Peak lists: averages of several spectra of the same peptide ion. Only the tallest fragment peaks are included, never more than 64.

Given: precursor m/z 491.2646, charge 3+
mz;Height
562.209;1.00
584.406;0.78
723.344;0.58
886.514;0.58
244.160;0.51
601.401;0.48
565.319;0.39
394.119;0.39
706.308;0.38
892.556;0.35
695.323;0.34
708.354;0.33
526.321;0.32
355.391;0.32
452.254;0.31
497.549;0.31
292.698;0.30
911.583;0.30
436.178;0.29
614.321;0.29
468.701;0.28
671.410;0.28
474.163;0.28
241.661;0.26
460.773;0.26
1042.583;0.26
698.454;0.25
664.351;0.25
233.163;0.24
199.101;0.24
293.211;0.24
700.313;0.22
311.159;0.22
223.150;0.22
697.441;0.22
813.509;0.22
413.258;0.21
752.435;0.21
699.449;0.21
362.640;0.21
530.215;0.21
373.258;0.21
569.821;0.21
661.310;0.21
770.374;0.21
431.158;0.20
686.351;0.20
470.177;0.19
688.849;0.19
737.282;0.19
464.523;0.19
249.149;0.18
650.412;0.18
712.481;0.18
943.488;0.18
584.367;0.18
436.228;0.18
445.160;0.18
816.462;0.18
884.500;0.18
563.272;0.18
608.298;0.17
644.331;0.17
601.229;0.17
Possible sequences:
* PDYDAPTQLVKPK | 0.90
Molecular formula: C67H106N16O21 | Calculated mass: 1470.7718 Da | Bonds covered: 4 of 12 | Order not fixed by the main ion series: P1-A5, T7-Q8, L9-K11, P12-K13
Peak annotations: 244.160 (y2); 584.406 (y5); 813.509 (y7); 562.209 (b5); 892.556 (y8-18)

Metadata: The analysed material came from Zea mays. Fragmented using CID.